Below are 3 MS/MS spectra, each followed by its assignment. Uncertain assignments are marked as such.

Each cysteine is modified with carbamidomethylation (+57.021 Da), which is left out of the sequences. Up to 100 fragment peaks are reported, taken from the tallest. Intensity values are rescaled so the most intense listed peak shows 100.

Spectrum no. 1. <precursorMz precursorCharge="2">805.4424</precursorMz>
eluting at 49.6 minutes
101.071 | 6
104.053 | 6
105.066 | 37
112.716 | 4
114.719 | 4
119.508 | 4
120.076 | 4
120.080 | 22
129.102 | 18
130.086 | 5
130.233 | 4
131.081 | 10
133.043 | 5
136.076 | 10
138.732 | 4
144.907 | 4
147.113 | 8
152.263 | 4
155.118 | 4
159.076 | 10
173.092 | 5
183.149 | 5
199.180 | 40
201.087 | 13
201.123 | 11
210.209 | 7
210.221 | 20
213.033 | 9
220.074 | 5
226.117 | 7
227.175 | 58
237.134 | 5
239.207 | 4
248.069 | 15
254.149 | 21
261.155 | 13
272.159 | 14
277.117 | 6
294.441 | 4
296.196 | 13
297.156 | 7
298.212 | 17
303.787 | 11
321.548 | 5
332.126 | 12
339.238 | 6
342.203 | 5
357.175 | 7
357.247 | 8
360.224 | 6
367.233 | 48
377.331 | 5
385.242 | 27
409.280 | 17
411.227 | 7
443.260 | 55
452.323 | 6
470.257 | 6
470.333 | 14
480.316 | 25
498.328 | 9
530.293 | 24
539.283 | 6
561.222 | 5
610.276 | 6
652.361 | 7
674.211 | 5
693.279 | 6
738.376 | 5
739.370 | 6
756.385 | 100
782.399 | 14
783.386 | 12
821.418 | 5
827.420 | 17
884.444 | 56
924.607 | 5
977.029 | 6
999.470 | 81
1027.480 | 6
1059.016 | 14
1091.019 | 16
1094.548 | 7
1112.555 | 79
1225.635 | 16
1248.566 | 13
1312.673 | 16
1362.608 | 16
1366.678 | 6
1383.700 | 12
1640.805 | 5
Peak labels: 147.113 y1 +K | 443.260 y4 +PQA | 530.293 y5 +S | 756.385 y7 +PE | 827.420 y8 +A | 884.444 y9 +G | 999.470 y10 +D | 1112.555 y11 +I | 1225.635 y12 +I | 1312.673 y13 +S | 1383.700 y14 +A | 227.175 b2 +LL | 298.212 b3 +A | 385.242 b4 +S | 498.328 b5 +I | 129.102 y1-H2O | 130.086 y1-NH3 | 201.123 y2-NH3 | 738.376 y7-H2O | 1094.548 y11-H2O | 1366.678 y14-NH3 | 367.233 b4-H2O | 480.316 b5-H2O | 199.180 a2 | 357.247 a4 | 470.333 a5 | 131.081 int. AS-CO | 159.076 int. AS | 226.117 int. PQ | 254.149 int. LAS-H2O | 272.159 int. LAS | 297.156 int. PQA | 342.203 int. IID | 357.175 int. IDGA | 101.071 Imm-Q
Peptide: LLASIIDGAPESPQAK (firm)
Modifications: none
Calculated monoisotopic mass: 1608.8723 Da
Mass error: -1.3 ppm
Protein match: Failed axon connections homolog (LOC116292858, A0A6P8HM51)
Position in protein: 256-271

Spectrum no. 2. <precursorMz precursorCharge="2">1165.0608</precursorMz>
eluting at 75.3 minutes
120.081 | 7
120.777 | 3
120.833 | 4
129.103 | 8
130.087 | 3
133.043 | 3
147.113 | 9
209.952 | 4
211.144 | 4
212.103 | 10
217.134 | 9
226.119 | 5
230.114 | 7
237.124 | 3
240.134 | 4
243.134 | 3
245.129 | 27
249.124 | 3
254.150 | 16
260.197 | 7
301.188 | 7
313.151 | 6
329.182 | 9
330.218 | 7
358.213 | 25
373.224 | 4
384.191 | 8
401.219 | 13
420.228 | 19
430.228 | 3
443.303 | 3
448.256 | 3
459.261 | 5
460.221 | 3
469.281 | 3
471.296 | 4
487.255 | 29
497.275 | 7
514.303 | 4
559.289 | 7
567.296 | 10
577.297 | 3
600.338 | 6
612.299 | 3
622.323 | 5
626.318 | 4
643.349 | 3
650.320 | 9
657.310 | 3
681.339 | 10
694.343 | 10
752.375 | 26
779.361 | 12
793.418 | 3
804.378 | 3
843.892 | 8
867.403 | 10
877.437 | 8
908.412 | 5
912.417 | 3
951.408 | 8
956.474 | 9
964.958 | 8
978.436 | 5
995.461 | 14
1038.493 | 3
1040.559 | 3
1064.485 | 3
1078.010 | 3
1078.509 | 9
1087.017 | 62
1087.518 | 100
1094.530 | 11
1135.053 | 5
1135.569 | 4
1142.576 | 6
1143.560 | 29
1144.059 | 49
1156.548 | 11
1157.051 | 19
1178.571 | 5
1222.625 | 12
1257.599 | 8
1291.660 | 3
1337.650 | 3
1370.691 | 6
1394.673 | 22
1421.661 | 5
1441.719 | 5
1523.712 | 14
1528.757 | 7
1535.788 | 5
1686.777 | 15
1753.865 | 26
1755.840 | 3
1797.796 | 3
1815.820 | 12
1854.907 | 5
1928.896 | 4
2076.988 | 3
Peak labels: 147.113 y1 +K | 260.197 y2 +I | 420.228 y3 +C | 567.296 y4 +F | 681.339 y5 +N | 752.375 y6 +A | 867.403 y7 +D | 995.461 y8 +Q | 1094.530 y9 +V | 1222.625 y10 +K | 1337.650 y11 +D | 1394.673 y12 +G | 1523.712 y13 +E | 1686.777 y14 +Y | 843.892 y14^2+ | 1815.820 y15 +E | 908.412 y15^2+ | 1928.896 y16 +I | 964.958 y16^2+ | 1038.493 y17^2+ +F | 1087.017 y18^2+ +P | 254.150 b2 +[Carbamyl]-LP | 401.219 b3 +F | 514.303 b4 +I | 643.349 b5 +E | 130.087 y1-NH3 | 978.436 y8-NH3 | 1797.796 y15-H2O | 1078.010 y18-H2O^2+ | 1078.509 y18-NH3^2+ | 129.103 a1 | 373.224 a3 | 1156.548 prec-NH3^2+ | 358.213 int. PFI | 487.255 int. PFIE | 650.320 int. PFIEY | 779.361 int. PFIEYE | 120.081 Imm-F | 133.043 Imm-C(cam) | 1087.518 y18^2+ isotope | 1157.051 prec-NH3^2+ isotope
Peptide: [Carbamyl]-LPFIEYEGDKVQDANFCIK (fair)

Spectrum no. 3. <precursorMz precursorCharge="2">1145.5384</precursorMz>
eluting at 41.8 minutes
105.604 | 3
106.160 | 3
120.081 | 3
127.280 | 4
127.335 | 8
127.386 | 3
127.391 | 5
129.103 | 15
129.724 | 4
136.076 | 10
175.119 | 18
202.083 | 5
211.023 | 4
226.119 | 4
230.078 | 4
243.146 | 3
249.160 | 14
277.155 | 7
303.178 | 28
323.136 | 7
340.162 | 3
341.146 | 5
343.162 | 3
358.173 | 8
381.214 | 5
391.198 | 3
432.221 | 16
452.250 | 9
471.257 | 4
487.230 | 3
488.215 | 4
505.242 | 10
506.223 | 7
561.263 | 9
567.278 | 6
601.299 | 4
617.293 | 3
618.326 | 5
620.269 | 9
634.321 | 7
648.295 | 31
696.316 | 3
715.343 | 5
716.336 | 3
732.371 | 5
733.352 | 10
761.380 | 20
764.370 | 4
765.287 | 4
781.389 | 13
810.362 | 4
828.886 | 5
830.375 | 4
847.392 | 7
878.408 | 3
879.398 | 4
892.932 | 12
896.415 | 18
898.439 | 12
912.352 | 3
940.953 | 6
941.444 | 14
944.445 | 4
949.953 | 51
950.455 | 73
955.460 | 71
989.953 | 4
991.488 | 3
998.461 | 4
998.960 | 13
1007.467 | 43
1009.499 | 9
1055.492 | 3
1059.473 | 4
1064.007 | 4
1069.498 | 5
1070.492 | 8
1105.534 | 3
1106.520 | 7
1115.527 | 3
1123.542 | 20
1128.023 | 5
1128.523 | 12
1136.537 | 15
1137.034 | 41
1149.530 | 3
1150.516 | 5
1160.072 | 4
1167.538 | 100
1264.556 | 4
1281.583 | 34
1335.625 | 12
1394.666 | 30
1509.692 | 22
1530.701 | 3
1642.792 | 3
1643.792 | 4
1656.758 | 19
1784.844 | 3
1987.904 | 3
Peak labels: 175.119 y1 +R | 303.178 y2 +Q | 432.221 y3 +E | 561.263 y4 +E | 648.295 y5 +S | 761.380 y6 +L | 898.439 y7 +H | 955.460 y8 +G | 1070.492 y9 +D | 1167.538 y10 +P | 1281.583 y11 +N | 1394.666 y12 +L | 1509.692 y13 +D | 1656.758 y14 +F | 828.886 y14^2+ | 1784.844 y15 +K | 892.932 y15^2+ | 949.953 y16^2+ +N | 1007.467 y17^2+ +N[Deamidated] | 1064.007 y18^2+ +L | 277.155 b2 +YL | 506.223 b4 +N[Deamidated]N | 634.321 b5 +K | 781.389 b6 +F | 896.415 b7 +D | 1009.499 b8 +L | 1123.542 b9 +N | 1335.625 b11 +PD | 1642.792 b14 +GHL | 1987.904 b17 +SEE | 1149.530 y10-H2O | 1150.516 y10-NH3 | 1264.556 y11-NH3 | 940.953 y16-H2O^2+ | 941.444 y16-NH3^2+ | 998.461 y17-H2O^2+ | 998.960 y17-NH3^2+ | 1055.492 y18-NH3^2+ | 488.215 b4-H2O | 617.293 b5-NH3 | 878.408 b7-H2O | 991.488 b8-H2O | 1105.534 b9-H2O | 1106.520 b9-NH3 | 249.160 a2 | 1136.537 prec-H2O^2+ | 1137.034 prec-NH3^2+ | 202.083 int. N[Deamidated]N-CO | 230.078 int. N[Deamidated]N | 243.146 int. NK | 343.162 int. LN[Deamidated]N | 358.173 int. N[Deamidated]NK | 391.198 int. KFD | 471.257 int. LN[Deamidated]NK | 505.242 int. N[Deamidated]NKF | 120.081 Imm-F | 136.076 Imm-Y | 950.455 y16^2+ isotope | 1643.792 b14 isotope
Peptide: YLN[Deamidated]NKFDLNPDGHLSEEQR (tentative); alternatively YLNN[Deamidated]KFDLNPDGHLSEEQR (tentative)
Too few site-determining ions to place the modification firmly.
Protein match: Failed axon connections homolog (LOC116292858, A0A6P8HM51)
Position in protein: 132-150

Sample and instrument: Sample organism: Actinia fragacea. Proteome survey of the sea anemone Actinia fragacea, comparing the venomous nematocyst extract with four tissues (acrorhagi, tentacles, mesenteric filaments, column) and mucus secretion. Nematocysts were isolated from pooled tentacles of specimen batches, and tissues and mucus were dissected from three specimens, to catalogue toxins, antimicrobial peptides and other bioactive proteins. Enzyme used for proteolysis: trypsin. Fragment spectra were generated by HCD and measured on Q Exactive HF.